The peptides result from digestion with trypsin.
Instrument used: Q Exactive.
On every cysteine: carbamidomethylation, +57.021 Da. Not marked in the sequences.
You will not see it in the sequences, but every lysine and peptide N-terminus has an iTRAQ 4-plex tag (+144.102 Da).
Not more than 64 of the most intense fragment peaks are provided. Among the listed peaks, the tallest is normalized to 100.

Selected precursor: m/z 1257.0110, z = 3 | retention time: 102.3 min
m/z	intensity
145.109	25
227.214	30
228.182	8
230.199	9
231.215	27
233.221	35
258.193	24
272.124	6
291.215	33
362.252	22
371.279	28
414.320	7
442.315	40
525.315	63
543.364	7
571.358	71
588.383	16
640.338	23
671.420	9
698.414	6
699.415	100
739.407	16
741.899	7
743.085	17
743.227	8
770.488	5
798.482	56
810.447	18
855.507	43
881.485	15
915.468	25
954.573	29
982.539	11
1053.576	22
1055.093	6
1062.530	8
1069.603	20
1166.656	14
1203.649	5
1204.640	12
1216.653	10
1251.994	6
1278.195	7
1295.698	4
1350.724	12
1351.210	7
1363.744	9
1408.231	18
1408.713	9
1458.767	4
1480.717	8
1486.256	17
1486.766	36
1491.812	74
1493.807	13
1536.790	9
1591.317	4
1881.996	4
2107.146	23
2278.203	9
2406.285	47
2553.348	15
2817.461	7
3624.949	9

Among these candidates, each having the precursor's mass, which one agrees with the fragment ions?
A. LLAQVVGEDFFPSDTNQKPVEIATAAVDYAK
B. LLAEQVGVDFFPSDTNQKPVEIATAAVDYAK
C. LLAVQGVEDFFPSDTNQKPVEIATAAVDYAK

B: LLAEQVGVDFFPSDTNQKPVEIATAAVDYAK. Looking at matched b and y ions, we get 26 for A, 31 for B and 26 for C.

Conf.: very high, 99%
Ion assignments: tag ion 145.109, a1 230.199, b1 258.193, internal GVD 272.124, y1 291.215, y2 362.252, b2 371.279, a3 414.320, b3 442.315, y3 525.315, a4 543.364, b4 571.358, y4 640.338, a5 671.420, b5 699.415, y5 739.407, a6 770.488, b6 798.482, y6 810.447, b7 855.507, y7 881.485, b8 954.573, y8 982.539, y9 1053.576, b9 1069.603, y10 1166.656, y20^2+ 1203.649, b10 1216.653, y11 1295.698, y22^2+ 1350.724, b11 1363.744, y23^2+ 1408.231, y25^2+ 1486.256, y25^2+ 13C 1486.766, y13 1491.812, y27-17^2+ 1591.317, y17 2107.146, b18 2278.203, y20 2406.285, y21 2553.348